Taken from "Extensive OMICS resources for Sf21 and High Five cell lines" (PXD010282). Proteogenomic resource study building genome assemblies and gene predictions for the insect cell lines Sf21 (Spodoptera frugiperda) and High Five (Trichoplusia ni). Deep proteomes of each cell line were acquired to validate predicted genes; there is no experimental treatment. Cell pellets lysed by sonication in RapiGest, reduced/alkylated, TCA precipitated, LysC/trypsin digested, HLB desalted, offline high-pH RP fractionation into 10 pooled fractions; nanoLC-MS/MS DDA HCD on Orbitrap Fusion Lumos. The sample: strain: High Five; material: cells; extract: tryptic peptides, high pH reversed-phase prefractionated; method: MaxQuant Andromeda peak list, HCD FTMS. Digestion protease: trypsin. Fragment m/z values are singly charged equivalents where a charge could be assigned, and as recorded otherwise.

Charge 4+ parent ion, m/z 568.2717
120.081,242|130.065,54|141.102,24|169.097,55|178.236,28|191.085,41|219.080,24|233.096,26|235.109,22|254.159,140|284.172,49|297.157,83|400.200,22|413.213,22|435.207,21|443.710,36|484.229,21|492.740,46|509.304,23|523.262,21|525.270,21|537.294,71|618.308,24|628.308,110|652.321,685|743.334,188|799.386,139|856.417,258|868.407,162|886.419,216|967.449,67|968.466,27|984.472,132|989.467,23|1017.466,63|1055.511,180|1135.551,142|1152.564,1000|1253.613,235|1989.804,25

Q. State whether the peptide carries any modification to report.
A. Nope.

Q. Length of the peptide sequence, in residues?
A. Number of residues: 19.

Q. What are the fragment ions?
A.
120.081 → immonium F
141.102 → internal-PA-CO
169.097 → internal-PA
191.085 → internal-SM-CO
219.080 → internal-SM
233.096 → internal-MT
235.109 → internal-FS
254.159 → b2
284.172 → y2
297.157 → internal-PAQ
400.200 → b6++
413.213 → y3
435.207 → b7-NH3++
443.710 → b7++
484.229 → y8-NH3++
492.740 → y8++
523.262 → y4-H2O
525.270 → internal-PAQLD
537.294 → b4
618.308 → y11-H2O++
628.308 → y5
652.321 → b5
743.334 → y6
799.386 → b6
856.417 → y7
868.407 → b7-H2O
886.419 → b7
967.449 → y8-NH3
984.472 → y8
989.467 → a8
1017.466 → b8
1055.511 → y9
1135.551 → y10-NH3
1152.564 → y10
1253.613 → y11

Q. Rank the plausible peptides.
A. RPPWDFSMTPAQLDSQEHK, confident

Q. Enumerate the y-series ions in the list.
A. y2, y3, y5, y6, y7, y8, y9, y10 and y11.